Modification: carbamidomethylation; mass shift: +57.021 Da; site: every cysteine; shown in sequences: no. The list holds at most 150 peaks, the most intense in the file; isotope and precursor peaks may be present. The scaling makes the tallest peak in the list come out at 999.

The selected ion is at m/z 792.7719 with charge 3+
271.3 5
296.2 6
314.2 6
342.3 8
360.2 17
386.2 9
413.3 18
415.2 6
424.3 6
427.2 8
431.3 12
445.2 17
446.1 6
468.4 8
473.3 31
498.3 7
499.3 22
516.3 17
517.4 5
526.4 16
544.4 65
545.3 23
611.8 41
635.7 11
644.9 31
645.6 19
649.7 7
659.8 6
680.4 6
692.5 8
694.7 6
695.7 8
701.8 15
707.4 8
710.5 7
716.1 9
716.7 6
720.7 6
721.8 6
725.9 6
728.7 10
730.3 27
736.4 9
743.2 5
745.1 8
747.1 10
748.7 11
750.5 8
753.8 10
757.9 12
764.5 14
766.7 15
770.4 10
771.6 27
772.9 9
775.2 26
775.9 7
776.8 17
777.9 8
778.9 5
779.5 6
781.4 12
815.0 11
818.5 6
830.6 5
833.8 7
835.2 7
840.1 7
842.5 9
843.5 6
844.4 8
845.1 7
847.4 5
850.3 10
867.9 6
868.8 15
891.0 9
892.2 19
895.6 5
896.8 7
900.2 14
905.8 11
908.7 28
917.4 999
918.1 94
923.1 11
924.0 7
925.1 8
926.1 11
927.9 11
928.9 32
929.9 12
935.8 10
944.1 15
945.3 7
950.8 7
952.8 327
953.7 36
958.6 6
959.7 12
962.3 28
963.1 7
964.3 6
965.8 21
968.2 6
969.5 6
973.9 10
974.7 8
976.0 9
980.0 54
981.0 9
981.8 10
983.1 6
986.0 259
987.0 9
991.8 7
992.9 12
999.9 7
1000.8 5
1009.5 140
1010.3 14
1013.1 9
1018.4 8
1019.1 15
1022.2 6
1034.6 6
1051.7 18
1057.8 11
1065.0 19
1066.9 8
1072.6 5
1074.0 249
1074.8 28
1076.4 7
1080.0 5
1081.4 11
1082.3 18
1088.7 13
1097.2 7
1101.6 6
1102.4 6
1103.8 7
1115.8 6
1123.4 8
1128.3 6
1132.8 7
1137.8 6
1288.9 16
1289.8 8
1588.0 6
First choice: MVELAPYNGLPHLVAPVITDVK [strong]
Modifications: none
Elemental formula: C110H178N26O30S
Monoisotopic mass: 2375.2923 Da
Precursor error: +0.7 ppm
Intensity explained: 52%
Cleavages seen: 7 of 21
Protein match: FtsK/SpoIIIE (DNA translocase stage III) family protein (NWMN_1634, A0A0H3K908)
Protein positions: 1000-1021
Observed mass: 2375.294 Da
Residues whose order the peaks leave open: M1-V2, P6-N8, G9-L10, P11-A15, P16-K22
Fragment ions: 473.3 -> b4+; 544.4 -> b5+; 545.3 -> b5+ M+1; 611.8 -> y17+++; 644.9 -> y12++; 730.3 -> y14++; 771.6 -> y7+; 917.4 -> y17++; 952.8 -> y18++; 1009.5 -> y19++; 1074.0 -> y20++

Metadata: The sample material stems from Staphylococcus aureus subsp. aureus str. Newman. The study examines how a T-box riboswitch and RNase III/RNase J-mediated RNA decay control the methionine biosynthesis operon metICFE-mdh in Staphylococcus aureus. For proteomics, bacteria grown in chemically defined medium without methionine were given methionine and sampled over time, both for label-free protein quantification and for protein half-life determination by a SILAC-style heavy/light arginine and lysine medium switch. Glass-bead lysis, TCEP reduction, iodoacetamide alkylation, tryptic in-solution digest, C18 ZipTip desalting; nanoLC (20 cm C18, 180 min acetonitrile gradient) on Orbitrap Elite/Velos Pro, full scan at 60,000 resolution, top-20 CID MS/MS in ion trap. Sample conditions: strain: Newman; material: cells; medium: chemically defined medium without methionine; treatment: methionine addition after methionine deprivation; dose: 10 mM methionine; time: 240 min after methionine addition; method: Orbitrap Elite, label-free. The sample was digested using trypsin. Fragmentation method: CID. The fragment scans are low resolution (about ±0.5 m/z).